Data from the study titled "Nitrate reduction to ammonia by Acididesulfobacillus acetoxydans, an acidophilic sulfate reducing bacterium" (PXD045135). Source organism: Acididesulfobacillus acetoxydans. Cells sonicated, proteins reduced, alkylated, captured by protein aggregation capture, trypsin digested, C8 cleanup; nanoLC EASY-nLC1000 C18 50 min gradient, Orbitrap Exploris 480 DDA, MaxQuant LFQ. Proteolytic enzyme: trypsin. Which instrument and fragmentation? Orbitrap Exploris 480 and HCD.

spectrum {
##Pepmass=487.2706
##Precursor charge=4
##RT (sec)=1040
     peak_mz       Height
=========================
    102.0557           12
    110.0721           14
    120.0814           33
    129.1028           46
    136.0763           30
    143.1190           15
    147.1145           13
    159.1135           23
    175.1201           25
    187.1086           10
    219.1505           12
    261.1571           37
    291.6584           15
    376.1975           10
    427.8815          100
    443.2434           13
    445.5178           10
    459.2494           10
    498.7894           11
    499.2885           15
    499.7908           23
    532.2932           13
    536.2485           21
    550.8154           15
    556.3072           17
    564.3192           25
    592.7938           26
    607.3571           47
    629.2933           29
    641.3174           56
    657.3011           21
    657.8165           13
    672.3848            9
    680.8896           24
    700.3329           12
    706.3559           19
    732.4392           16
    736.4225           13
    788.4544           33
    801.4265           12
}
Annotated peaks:
* 175.1201 = y1 +R
* 672.3848 = y7
* 801.4265 = y8 +E
* 564.3192 = y11^2 +PTK
* 536.2485 = b5
* 706.3559 = b7 +LG
* 102.0557 = immonium E
* 110.0721 = immonium H
First choice: TPHEALGIPTKEANAAGLR
Confidence: fairly high
Modifications: none
Precursor error: +7.8 ppm
Explained intensity: 15%
Backbone bonds with an ion: 6 of 18
Organism: Acididesulfobacillus acetoxydans
Order not fixed by the main ion series: T1-A5, L6-G7, P9-K11, A13-L18